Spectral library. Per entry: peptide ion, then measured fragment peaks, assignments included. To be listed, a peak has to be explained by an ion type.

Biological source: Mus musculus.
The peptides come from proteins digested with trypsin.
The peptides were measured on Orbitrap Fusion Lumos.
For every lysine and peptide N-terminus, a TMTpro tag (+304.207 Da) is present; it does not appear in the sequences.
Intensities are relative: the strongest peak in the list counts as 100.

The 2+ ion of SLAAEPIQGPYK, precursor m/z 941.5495
305.214 26 <intact tag>; 364.252 11 <a1>; 392.246 57 <b1>; 451.319 48 <y1>; 477.337 9 <a2>;
505.330 30 <b2>; 576.368 62 <b3>; 647.405 65 <b4>; 711.437 39 <y3>; 748.449 12 <a5>;
768.456 79 <y4>; 776.448 100 <b5>; 879.490 28 <y5-NH3>; 896.517 24 <y5>; 986.582 21 <b7>;
1089.633 11 <y7-NH3>; 1106.653 74 <y7>; 1114.646 12 <b8>; 1171.660 14 <b9>
Conf.: 99%

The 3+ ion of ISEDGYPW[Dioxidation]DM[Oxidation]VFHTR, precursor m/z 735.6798
110.071 8 <imm. H>; 120.080 2 <imm. F>; 136.075 100 <imm. Y>; 175.118 14 <y1>; 199.071 2 <int SE-H2O>;
217.081 3 <int SE>; 227.065 3 <int ED-H2O>; 245.076 3 <int ED>; 276.166 16 <y2>; 285.134 4 <int FH>;
288.134 5 <int PW[Dioxidation]-CO>; 305.214 12 <intact tag>; 316.129 8 <int PW[Dioxidation]>; 332.109 7 <int SED>; 390.304 12 <a1>;
396.199 4 <y3-NH3>; 413.225 18 <y3>; 418.298 46 <b1>; 431.156 18 <int PW[Dioxidation]D>; 487.320 6 <b2-H2O>;
505.331 18 <b2>; 543.268 3 <y4-NH3>; 560.294 24 <y4>; 578.191 5 <int PW[Dioxidation]DM[Oxidation]>; 606.379 3 <a3>;
618.777 7 <y9++>; 634.373 19 <b3>; 659.361 10 <y5>; 742.400 20 <y6-CH4SO>; 749.400 32 <b4>;
778.425 2 <a5>; 806.420 92 <b5>; 857.427 18 <y7-CH4SO>; 921.424 6 <y7>; 941.489 28 <a6>;
969.484 26 <b6>; 1075.495 10 <y8-CH4SO>; 1122.473 3 <y8-NH3>; 1139.497 4 <y8>; 1172.549 61 <y9-CH4SO>;
1236.546 14 <y9>
Conf.: 90%